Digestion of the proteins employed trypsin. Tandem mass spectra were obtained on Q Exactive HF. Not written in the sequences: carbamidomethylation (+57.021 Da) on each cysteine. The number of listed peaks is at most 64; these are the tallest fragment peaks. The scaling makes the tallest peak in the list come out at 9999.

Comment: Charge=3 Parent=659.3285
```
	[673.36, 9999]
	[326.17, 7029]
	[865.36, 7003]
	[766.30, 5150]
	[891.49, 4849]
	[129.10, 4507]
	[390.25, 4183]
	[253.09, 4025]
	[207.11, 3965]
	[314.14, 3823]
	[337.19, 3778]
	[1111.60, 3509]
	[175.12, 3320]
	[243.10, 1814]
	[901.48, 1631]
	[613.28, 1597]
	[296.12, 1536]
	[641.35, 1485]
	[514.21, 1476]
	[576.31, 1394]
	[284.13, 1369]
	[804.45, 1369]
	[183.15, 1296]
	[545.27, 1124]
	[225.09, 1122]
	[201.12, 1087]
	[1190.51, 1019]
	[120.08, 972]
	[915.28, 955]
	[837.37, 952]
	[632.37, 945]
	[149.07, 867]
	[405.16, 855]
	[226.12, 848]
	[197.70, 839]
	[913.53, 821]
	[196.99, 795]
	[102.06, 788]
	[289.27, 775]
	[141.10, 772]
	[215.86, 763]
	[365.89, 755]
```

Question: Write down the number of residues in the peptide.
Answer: 18 residues.

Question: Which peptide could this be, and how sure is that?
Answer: DHPGETEVPLDLPADSRK
Chance of being right: 99%

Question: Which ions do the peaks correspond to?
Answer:
  102.06 imm. E
  129.10 y1-H2O+
  253.09 b2+
  284.13 PGE internal
  326.17 EVP internal
  337.19 y6++
  390.25 y3+
  514.21 PGETE internal
  576.31 y5+
  613.28 PGETEV internal
  673.36 y6+
  766.30 b7+
  837.37 b16++
  865.36 b8+
  901.48 y8+
  1111.60 y10+
  1190.51 b11+

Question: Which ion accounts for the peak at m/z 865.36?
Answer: m/z: 865.36 | Ion: b8+ | Description: the first 8 residues (DHPGETEV), charge 1+

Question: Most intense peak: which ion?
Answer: The peak at m/z 673.36 belongs to y6+, i.e. the last 6 residues (PADSRK), charge 1+.